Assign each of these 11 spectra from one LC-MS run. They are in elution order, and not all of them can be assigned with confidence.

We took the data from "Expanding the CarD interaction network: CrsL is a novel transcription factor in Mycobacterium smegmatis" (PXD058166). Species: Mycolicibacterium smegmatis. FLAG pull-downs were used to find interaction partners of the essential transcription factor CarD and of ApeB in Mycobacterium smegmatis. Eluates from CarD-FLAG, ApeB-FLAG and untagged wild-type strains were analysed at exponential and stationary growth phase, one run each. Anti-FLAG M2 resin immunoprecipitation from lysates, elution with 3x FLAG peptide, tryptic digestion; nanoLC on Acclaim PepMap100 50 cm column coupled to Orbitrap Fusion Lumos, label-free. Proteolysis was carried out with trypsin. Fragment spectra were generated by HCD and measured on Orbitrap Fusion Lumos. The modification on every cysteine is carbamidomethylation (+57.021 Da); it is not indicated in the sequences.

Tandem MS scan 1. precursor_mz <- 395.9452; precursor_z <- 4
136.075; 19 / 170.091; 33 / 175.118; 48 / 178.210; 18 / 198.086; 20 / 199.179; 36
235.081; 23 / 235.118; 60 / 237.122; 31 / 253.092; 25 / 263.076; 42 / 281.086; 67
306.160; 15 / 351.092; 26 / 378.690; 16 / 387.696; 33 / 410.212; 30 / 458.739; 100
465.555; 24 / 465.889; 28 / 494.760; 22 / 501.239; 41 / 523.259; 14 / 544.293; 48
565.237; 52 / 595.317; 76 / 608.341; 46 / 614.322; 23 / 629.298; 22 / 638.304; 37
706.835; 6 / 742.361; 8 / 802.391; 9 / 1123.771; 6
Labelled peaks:
| m/z | ion |
|---|---|
| 175.12 | y1 |
| 410.21 | y6^2 |
| 458.74 | y7^2 |
| 523.26 | y8^2 |
| 638.30 | y10^2 |
| 706.84 | y11^2 |
| 802.39 | y6-NH3 |
| 629.30 | y10-H2O^2 |
| 742.36 | int PTNWSR |
Candidate sequences:
- APHTEEPTNWSRR (almost certain, 99%)
Precursor neutral mass: 1579.752 Da

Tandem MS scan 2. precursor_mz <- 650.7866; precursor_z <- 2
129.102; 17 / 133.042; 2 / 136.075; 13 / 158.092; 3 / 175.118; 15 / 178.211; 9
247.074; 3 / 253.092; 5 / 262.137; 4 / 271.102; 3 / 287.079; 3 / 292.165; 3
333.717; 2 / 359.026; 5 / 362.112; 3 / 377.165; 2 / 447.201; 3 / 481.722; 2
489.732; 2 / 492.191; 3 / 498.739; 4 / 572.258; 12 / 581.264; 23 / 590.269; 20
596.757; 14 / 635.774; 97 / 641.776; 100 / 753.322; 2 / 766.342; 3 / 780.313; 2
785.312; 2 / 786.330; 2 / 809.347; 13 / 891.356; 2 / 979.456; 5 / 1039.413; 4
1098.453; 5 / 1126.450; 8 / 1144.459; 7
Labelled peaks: no ion series assigned
Candidate sequences: unknown
Precursor neutral mass: 1299.559 Da

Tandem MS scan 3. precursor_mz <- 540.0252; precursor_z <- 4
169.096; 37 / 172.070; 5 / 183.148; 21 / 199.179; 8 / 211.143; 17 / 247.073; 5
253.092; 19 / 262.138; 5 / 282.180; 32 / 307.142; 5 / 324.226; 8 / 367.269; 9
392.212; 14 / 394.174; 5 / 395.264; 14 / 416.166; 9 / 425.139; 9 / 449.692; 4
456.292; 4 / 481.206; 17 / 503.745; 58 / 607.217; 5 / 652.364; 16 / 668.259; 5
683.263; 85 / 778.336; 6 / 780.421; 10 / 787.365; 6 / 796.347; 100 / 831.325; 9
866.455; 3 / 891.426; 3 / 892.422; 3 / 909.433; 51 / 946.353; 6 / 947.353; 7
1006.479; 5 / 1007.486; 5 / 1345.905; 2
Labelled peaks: no ion series assigned
Candidate sequences: unassigned
Precursor neutral mass: 2156.072 Da
Some peaks fit a peptide that may have been co-isolated: APILSDSSCK/2 at m/z 539.27, with b2 169.10, b3 282.18, y2 307.14, y3 394.17, b4 395.26, y4 481.21, y6 683.26, y7 796.35, y8 909.43

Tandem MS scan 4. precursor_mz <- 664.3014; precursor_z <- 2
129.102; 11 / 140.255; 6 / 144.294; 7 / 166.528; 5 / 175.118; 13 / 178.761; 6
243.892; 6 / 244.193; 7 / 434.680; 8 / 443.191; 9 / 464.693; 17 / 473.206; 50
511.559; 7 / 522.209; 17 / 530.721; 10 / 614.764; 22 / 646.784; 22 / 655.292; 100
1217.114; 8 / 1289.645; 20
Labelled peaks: no ion series assigned
Candidate sequences: no peptide assigned
Precursor neutral mass: 1326.588 Da

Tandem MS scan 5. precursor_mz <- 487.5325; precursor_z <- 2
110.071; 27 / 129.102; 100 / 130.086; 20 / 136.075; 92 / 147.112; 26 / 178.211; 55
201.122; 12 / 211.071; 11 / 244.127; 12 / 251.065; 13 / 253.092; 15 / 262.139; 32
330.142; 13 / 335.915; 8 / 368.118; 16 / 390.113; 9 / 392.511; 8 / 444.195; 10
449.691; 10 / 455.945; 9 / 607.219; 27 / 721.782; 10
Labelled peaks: no ion series assigned
Candidate sequences: no peptide assigned
Precursor neutral mass: 973.050 Da

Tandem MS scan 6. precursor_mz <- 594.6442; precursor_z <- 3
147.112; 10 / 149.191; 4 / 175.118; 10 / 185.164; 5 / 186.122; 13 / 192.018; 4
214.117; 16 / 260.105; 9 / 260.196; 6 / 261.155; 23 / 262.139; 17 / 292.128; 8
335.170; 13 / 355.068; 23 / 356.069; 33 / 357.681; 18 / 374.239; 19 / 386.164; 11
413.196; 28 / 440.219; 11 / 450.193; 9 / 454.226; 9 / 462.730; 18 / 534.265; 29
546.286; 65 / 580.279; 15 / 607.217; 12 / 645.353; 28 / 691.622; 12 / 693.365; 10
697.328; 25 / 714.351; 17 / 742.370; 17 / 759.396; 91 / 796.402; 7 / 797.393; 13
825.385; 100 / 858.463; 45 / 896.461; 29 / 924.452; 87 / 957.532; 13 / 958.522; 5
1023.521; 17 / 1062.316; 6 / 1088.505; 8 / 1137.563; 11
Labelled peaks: no ion series assigned
Candidate sequences: unidentified
Precursor neutral mass: 1780.911 Da

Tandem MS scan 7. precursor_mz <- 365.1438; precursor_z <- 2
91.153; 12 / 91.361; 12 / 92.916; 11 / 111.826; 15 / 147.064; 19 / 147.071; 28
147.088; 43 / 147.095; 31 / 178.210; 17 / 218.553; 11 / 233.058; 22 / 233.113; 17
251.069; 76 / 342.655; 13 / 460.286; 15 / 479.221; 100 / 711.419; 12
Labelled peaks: no ion series assigned
Candidate sequences: no peptide assigned
Precursor neutral mass: 728.273 Da

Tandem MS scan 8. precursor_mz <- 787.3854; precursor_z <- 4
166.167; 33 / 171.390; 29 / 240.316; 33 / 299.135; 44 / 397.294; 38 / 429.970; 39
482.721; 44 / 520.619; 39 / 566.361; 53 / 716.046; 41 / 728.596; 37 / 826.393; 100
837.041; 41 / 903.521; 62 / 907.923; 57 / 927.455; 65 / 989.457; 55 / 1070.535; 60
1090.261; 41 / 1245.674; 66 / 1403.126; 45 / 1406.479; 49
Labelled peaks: no ion series assigned
Candidate sequences: unknown
Precursor neutral mass: 3145.512 Da

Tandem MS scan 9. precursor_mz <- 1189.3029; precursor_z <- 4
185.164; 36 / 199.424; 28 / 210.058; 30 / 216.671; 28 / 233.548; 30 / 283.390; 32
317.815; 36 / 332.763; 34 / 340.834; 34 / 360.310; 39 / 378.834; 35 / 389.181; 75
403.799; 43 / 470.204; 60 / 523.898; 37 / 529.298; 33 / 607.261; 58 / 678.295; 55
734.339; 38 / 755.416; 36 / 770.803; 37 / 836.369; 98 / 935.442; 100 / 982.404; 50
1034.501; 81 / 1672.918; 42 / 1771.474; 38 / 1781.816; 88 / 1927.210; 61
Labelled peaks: no ion series assigned
Candidate sequences: not identified
Precursor neutral mass: 4753.182 Da

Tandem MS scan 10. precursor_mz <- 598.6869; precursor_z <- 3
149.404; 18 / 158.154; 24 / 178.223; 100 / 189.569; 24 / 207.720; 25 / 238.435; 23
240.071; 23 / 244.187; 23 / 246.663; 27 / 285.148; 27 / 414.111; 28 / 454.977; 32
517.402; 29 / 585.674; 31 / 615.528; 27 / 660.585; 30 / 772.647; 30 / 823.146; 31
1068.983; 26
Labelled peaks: no ion series assigned
Candidate sequences: unassigned
Precursor neutral mass: 1793.039 Da

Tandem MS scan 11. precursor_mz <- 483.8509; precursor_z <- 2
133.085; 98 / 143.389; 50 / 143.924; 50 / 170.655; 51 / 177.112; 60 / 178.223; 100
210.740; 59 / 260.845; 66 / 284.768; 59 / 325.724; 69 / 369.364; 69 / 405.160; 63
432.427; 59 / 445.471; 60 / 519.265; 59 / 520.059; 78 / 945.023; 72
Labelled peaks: no ion series assigned
Candidate sequences: not identified
Precursor neutral mass: 965.687 Da